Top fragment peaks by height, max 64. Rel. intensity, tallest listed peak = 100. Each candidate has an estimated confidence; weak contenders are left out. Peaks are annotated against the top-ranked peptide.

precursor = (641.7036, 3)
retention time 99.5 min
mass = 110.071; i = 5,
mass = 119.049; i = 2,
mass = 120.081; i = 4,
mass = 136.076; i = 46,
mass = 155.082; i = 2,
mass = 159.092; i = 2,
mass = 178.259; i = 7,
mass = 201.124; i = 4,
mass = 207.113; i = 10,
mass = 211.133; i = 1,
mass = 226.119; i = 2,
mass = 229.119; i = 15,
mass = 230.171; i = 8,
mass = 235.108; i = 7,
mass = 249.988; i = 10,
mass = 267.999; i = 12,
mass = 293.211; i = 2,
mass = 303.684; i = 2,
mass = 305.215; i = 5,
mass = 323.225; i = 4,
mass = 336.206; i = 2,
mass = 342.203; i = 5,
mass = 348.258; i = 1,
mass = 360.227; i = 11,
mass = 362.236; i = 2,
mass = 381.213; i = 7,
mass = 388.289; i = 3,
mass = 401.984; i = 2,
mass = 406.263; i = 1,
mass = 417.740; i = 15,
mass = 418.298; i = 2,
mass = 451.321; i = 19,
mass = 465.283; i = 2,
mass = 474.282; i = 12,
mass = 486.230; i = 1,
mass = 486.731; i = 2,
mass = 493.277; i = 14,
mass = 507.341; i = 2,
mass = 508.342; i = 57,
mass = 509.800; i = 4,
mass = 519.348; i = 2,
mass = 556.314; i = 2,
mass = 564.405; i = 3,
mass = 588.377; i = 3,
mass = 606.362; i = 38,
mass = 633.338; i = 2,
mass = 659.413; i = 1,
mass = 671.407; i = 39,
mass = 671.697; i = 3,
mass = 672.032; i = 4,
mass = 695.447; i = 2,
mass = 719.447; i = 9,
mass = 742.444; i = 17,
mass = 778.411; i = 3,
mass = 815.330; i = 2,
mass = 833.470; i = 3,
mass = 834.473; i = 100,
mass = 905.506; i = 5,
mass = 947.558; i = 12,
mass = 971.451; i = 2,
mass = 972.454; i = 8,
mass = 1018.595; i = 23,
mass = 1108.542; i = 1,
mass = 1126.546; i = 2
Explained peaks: y1+ +K(tmtpro) 451.32, y2+ +G 508.34, y3+ +Y 671.41, y3++ 336.21, y4+ +A 742.44, y5+ +Y 905.51, b1+ +(tmtpro)-G 362.24, b2+ +M 493.28, b3+ +L 606.36, b4+ +L 719.45, b5+ +D 834.47, b6+ +L 947.56, b7+ +A 1018.60, a2+ 465.28, internal LD-CO 201.12, internal AY-CO 207.11, internal LD 229.12, internal AY 235.11, internal LLD 342.20, immonium Y 136.08, tag ion 305.22
Putative IDs:
#1 (tmtpro)-GMLLDLAYAYGK(tmtpro): 99%
Modified residues: a TMTpro tag on the N-terminus and a TMTpro tag on K12
Calculated mass: 1922.0833 Da
Share of listed intensity explained: 72%
Protein match: FAST kinase domain-containing protein 4 (Tbrg4, Q91YM4)
Protein positions: 291-302
Residues whose order the peaks leave open: none

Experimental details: The sample is from Mus musculus. Conditions of this sample: material: heart. Proteolysis was carried out with trypsin. MS2 spectra: HCD, acquired on Orbitrap Fusion Lumos.